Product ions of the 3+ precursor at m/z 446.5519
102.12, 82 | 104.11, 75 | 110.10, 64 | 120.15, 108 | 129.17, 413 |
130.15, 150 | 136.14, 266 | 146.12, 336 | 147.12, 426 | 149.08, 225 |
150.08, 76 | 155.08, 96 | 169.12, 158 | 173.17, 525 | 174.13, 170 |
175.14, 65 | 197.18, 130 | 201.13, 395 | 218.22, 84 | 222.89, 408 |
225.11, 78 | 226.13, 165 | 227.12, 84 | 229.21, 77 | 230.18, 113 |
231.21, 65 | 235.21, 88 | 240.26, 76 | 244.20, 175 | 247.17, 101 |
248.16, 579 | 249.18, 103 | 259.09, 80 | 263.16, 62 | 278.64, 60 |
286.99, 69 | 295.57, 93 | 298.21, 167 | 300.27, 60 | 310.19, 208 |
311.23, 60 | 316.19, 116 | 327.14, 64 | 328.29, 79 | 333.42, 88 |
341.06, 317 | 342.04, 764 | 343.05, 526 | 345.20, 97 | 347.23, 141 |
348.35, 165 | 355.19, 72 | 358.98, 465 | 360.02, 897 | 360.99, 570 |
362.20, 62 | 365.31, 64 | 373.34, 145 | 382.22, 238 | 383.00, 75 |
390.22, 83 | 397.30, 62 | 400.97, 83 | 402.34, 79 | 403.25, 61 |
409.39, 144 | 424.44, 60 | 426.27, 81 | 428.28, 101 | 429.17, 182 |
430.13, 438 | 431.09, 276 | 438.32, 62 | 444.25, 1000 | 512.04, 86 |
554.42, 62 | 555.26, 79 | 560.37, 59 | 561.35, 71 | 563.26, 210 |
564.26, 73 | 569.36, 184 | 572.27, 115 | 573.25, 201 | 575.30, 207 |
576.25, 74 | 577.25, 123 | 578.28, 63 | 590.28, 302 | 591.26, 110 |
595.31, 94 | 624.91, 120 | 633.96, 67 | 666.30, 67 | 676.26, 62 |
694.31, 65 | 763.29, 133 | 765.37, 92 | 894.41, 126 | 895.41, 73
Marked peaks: imm. M = 104.11, y1-H2O = 129.17, y1 = 147.12, a2 = 173.17, b2 = 201.13, b4++ or y4++ = 222.89, y2-H2O = 230.18, y2 = 248.16, b3 = 316.19, y3 = 347.23, b6-H2O++ = 373.34, b6++ = 382.22, y4-H2O or b4-H2O = 426.27, y4 or b4 = 444.25, y8++ = 512.04, b5-H2O = 555.26, y9++ = 569.36, b5 = 573.25, y5 = 575.30, y5 isotope = 576.25, y10++ = 633.96, b6 = 763.29, y6 = 765.37, y7 or b7 = 894.41
Proposed sequence: AEDKEW[Trp->Kynurenin]MPVTK
Certainty: fairly confident, 90%
Alternatives: none
Mods: oxidation to kynurenine on W6
Elemental formula: C58H92N14O20S
Precursor mass error: +0.4 ppm
Matched intensity: 34%
Bond coverage: 8 of 10
Precursor neutral mass: 1336.634 Da

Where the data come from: Enzyme used for proteolysis: trypsin. Peptide fragmentation: HCD. Fragment tolerance: 0.5 m/z.